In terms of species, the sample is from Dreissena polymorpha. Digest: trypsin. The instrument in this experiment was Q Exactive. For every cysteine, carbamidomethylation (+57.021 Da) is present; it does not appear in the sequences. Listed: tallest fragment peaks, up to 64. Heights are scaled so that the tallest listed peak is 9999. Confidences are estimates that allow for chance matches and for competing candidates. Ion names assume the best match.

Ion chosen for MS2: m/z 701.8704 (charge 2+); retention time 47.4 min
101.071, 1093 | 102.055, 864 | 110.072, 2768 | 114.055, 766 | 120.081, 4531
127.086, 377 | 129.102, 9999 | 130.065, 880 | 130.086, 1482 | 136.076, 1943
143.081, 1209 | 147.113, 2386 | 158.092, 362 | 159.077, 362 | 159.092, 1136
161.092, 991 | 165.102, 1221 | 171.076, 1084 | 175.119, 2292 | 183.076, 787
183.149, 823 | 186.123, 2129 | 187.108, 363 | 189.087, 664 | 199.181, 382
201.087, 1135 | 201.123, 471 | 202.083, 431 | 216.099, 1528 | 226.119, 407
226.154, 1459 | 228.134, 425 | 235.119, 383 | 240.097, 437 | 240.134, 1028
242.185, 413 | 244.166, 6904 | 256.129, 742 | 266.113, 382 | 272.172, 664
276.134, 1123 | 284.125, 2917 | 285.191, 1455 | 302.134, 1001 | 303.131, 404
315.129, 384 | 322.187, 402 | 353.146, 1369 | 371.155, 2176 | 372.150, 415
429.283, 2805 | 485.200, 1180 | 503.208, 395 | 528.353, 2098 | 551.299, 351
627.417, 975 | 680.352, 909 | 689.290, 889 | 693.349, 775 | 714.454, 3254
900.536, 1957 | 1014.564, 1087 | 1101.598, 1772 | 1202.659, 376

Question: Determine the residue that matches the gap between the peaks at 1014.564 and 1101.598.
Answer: That is a gap of 87.034, so it matches serine (S) (residue mass 87.032).

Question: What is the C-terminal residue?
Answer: K, lysine.

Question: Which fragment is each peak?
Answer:
y1 147.113
y2 244.166
y4 429.283
y5 528.353
y6 627.417
y7 714.454
y8 900.536
y9 1014.564
y10 1101.598
y10^2+ 551.299
y11 1202.659
b1 114.055
b2 201.087
b3 302.134
b5 503.208
b6 689.290
y1-H2O 129.102
y1-NH3 130.086
y2-H2O 226.154
b2-H2O 183.076
b3-H2O 284.125
b4-H2O 371.155
b5-H2O 485.200
prec-NH3^2+ 693.349
int(ST-CO) 161.092
int(ST-H2O) 171.076
int(GK) 186.123
int(SV) 187.108
int(ST) 189.087
int(SN) 202.083
int(VGK) 285.191
int(TSN) 303.131
immonium W 159.092

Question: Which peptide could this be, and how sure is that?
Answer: [Acetyl]-ASTSNWSVVGKPK
Posterior probability: 0.99

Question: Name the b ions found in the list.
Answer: b1, b2, b3, b5 and b6.